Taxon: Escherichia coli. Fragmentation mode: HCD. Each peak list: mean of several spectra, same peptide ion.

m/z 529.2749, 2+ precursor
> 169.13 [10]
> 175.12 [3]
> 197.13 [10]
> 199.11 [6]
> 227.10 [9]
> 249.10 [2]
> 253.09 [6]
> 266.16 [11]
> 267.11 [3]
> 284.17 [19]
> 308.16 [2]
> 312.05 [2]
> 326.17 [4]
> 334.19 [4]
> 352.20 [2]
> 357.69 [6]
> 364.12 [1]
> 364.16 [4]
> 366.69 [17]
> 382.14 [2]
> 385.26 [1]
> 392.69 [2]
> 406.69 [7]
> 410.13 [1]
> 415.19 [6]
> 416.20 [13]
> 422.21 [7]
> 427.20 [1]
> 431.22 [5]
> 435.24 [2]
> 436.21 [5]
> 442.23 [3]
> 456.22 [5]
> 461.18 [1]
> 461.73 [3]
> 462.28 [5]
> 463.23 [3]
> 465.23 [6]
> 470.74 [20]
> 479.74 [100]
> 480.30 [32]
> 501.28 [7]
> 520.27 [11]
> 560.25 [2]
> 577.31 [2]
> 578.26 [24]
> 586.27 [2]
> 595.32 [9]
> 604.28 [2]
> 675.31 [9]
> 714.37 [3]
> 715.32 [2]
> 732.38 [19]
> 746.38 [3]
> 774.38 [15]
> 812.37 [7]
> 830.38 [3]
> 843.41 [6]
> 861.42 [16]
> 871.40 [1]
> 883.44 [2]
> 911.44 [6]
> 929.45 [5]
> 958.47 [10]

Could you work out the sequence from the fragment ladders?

Precursor at m/z 529.2749 and 2+, hence neutral mass 1056.535 Da.

Start at 19.018 (water plus a proton) and follow the y series from the C-terminus:
y2 284.17: +265.15 = a gap that fits H + K (order open)
y4 480.30: +196.13 = a gap that fits P + V (order open)
y5 595.32: +115.02 = D
y6 732.38: +137.06 = H
y7 861.42: +129.04 = E
y8 958.47: +97.05 = P
Last y ion to whole peptide (MH+): 99.07 = V

b ladder as read from the N-terminus, with a proton (1.007) as the base:
b2 197.13: +196.12 = a gap that fits P + V (order open)
b3 326.17: +129.04 = E
b4 463.23: +137.06 = H
b5 578.26: +115.03 = D
b6 675.31: +97.05 = P
b7 774.38: +99.07 = V
b8 911.44: +137.06 = H
Last b ion to MH+ minus water: 128.09 = K

The matched peptide is VPEHDPVHK, calculated mass 1056.535 Da.

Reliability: near certain
Peak identities:
mz,ion
169.13,a2
197.13,b2
199.11,int. PE-CO
227.10,int. PE
249.10,int. EH-H2O
253.09,int. HD
266.16,y2-H2O
267.11,int. EH
284.17,y2
308.16,b3-H2O
326.17,b3
334.19,int. PVH
357.69,y6-H2O^2+
364.12,int. EHD-H2O
364.16,int. PEH
366.69,y6^2+
382.14,int. EHD
422.21,y7-H2O^2+
431.22,y7^2+
435.24,a4
456.22,b8^2+
462.28,y4-H2O
463.23,b4
470.74,y8-H2O^2+
479.74,y8^2+
480.30,y4
520.27,precursor-H2O^2+
560.25,b5-H2O
577.31,y5-H2O
578.26,b5
595.32,y5
675.31,b6
714.37,y6-H2O
732.38,y6
746.38,a7
774.38,b7
843.41,y7-H2O
861.42,y7
883.44,a8
911.44,b8
958.47,y8